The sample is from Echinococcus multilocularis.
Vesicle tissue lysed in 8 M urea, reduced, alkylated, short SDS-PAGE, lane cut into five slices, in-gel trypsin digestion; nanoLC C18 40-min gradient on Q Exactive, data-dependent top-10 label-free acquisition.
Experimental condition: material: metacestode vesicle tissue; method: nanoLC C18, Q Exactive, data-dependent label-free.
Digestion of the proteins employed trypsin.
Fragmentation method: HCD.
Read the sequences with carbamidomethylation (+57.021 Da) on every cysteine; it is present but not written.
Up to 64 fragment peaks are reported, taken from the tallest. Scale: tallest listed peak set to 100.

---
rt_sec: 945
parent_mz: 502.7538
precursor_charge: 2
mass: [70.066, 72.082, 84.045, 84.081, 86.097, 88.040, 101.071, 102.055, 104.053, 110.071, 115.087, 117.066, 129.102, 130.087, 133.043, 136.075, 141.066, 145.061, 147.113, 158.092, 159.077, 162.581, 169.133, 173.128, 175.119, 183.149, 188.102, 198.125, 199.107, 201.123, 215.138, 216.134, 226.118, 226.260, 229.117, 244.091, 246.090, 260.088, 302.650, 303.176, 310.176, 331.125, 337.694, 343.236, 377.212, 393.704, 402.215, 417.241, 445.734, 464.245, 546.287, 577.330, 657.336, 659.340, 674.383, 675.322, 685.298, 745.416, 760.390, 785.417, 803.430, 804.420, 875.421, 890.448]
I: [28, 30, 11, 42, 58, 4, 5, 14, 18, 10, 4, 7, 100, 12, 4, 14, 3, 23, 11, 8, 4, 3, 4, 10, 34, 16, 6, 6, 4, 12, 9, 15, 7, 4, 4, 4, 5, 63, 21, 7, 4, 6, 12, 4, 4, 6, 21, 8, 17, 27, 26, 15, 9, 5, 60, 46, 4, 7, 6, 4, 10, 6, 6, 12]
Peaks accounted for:
| m/z | ion |
|---|---|
| 175.12 | y1 |
| 377.21 | y3 |
| 464.25 | y4 |
| 577.33 | y5 |
| 674.38 | y6 |
| 337.69 | y6++ |
| 745.42 | y7 |
| 145.06 | b2 |
| 260.09 | b3 |
| 331.13 | b4 |
| 158.09 | y1-NH3 |
| 117.07 | a2 |
| 244.09 | internal GDA |
| 70.07 | immonium P |
| 86.10 | immonium L/I |
| 88.04 | immonium D |
Best hit: SGDAPISTTR
Match confidence: 99%
Modifications: none
Formula: C40H69N13O17
Calculated monoisotopic mass: 1003.4934 Da
Error: -0.4 ppm
Matched intensity: 37%
Bonds covered: 7 of 9
Protein match: Sidoreflexin (EmuJ_000833100, A0A068YET4)
Residues: 136-145
Observed mass: 1003.493 Da